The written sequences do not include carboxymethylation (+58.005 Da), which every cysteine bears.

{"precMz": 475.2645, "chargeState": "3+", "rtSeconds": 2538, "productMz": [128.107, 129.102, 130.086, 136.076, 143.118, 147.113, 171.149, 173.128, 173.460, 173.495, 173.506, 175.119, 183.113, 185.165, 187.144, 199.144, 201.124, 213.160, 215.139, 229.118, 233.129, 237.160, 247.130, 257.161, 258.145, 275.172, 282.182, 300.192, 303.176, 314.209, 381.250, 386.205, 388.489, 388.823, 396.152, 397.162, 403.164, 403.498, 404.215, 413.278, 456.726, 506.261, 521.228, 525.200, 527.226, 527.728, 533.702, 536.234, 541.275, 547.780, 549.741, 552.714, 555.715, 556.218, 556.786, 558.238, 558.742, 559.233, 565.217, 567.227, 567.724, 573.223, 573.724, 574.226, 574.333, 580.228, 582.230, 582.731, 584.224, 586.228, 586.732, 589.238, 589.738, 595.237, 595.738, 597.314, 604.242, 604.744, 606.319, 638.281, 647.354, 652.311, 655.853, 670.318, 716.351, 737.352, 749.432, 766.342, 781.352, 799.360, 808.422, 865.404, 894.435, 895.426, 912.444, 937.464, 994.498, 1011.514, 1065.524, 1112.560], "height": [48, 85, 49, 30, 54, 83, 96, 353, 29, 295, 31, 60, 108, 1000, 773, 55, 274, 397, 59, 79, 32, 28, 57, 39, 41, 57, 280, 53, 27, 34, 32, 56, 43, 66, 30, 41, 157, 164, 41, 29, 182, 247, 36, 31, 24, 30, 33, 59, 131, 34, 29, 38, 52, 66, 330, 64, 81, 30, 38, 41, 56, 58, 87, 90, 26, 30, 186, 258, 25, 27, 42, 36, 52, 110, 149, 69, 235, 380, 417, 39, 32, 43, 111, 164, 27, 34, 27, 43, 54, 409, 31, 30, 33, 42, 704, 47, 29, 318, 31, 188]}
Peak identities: 147.113 = y1, 275.172 = y2, 404.215 = y3, 541.275 = y4, 670.318 = y5, 799.360 = y6, 912.444 = y7, 456.726 = y7^2+, 1011.514 = y8, 506.261 = y8^2+, 1112.560 = y9, 556.786 = y9^2+, 606.319 = y10^2+, 655.853 = y11^2+, 213.160 = b2, 413.278 = b4, 129.102 = y1-H2O, 130.086 = y1-NH3, 257.161 = y2-H2O, 258.145 = y2-NH3, 386.205 = y3-H2O, 652.311 = y5-H2O, 781.352 = y6-H2O, 894.435 = y7-H2O, 895.426 = y7-NH3, 547.780 = y9-H2O^2+, 597.314 = y10-H2O^2+, 185.165 = a2, 171.149 = int. VV-CO, 173.128 = int. VT-CO, 183.113 = int. VT-H2O, 199.144 = int. VV, 201.124 = int. VT, 282.182 = int. VVT-H2O, 300.192 = int. VVT, 314.209 = int. TVL, 396.152 = int. EEH
Peptide call: IVVTVLEEHEQK [0.99]
Calculated monoisotopic mass: 1422.7718 Da; Error: -0.1 ppm; Share of listed intensity explained: 57%; Backbone bonds with an ion: 11 of 11; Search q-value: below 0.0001; Neutral mass: 1422.772 Da

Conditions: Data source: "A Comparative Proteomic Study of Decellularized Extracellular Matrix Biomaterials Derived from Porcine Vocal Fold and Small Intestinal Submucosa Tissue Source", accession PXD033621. The sample material stems from Sus scrofa. Conditions of this sample: material: vocal fold; treatment: decellularized. Cleavage enzyme: trypsin. The data come from Orbitrap Fusion.